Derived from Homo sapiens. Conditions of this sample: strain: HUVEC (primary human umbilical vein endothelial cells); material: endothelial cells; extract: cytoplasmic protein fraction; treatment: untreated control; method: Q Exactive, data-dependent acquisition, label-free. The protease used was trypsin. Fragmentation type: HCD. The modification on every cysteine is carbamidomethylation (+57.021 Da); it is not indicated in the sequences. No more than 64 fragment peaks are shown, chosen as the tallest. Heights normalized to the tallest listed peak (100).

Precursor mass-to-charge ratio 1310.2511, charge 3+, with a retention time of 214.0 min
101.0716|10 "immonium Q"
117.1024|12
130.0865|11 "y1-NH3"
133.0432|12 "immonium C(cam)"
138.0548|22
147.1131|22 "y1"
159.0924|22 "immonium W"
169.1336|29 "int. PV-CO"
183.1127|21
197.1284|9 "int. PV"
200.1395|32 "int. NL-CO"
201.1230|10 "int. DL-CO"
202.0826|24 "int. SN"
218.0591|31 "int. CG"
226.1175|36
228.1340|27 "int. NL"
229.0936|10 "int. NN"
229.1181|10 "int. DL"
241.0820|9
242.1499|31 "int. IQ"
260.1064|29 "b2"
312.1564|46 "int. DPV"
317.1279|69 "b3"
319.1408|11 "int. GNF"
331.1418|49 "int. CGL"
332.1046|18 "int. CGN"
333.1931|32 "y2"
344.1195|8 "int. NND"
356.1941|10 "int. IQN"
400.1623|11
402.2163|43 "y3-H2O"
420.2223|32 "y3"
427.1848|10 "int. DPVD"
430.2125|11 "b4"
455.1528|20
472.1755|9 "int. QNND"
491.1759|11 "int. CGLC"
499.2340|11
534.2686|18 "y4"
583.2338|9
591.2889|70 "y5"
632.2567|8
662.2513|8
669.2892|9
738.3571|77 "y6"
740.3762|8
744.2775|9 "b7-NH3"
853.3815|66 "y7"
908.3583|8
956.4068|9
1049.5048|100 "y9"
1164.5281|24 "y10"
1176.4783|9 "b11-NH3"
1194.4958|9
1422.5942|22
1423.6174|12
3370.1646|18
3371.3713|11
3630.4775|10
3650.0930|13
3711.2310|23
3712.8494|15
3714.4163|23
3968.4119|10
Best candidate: VCGLCGNFDGIQNNDLTSSNLQVEEDPVDFGNSWK (probable)
Modifications: only the fixed ones
Chemical formula: C166H250N46O61S2
Share of listed intensity explained: 74%
Bond coverage: 12 of 34
Observed mass: 3927.731 Da